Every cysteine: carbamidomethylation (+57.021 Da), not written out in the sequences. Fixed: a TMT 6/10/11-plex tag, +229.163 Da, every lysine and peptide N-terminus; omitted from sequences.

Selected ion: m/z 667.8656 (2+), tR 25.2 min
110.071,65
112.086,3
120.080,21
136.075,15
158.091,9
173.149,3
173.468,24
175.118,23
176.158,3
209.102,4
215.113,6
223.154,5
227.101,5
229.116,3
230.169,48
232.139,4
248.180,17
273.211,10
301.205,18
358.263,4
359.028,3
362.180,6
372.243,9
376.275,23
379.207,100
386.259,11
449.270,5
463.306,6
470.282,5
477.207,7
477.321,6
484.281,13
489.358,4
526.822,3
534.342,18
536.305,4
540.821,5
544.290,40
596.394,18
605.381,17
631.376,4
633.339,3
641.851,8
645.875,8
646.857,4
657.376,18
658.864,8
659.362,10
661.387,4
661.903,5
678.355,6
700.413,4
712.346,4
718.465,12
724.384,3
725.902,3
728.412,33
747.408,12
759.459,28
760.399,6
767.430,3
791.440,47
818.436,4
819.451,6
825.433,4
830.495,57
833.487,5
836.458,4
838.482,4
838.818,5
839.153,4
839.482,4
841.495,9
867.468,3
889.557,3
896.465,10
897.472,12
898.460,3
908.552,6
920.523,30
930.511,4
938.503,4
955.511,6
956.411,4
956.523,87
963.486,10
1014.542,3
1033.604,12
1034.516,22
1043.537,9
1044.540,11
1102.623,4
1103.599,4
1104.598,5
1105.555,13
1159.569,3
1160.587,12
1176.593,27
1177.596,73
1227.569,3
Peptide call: AAGDLALDFGR
Est. probability: 0.99
Runners-up: none in contention
Modified residues: only the fixed ones | Chemical formula: C56[13C]4H96N15[15N]O18 | Monoisotopic mass: 1333.7193 Da | Precursor mass error: -2.0 ppm | Share of listed intensity explained: 43% | Backbone bonds with an ion: 9 of 10 | Measured neutral mass: 1333.717 Da | Order taken from the database: G3-D4
Annotation:
112.086 immonium R-NH3
120.080 immonium F
158.091 y1-NH3
175.118 y1
215.113 y2-NH3
230.169 tag ion
232.139 y2
273.211 a1
301.205 b1
362.180 y3-NH3
372.243 b2
379.207 y3
477.207 y4-NH3
544.290 b4
657.376 b5
658.864 prec-H2O++
659.362 prec-H2O++ 13C
678.355 y6
700.413 a6
728.412 b6
791.440 y7
841.495 b7
938.503 b8-H2O
956.523 b8
963.486 y9
1034.516 y10
1103.599 b9
1104.598 b9 13C
Likely interfering peptide: GVPLYAHISDLAGTK, charge 3, m/z 667.39; its peaks: y1 376.275, b2 386.259, y2 477.321, y3 534.342, b4 596.394, y4 605.381, y5 718.465, b5 759.459, b6 830.495, y6 833.487, y7 920.523, y8 1033.604

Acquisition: Taxon: Thermochaetoides thermophila. Digestion protease: trypsin. Fragmentation was carried out by HCD, with Q Exactive Plus as the instrument.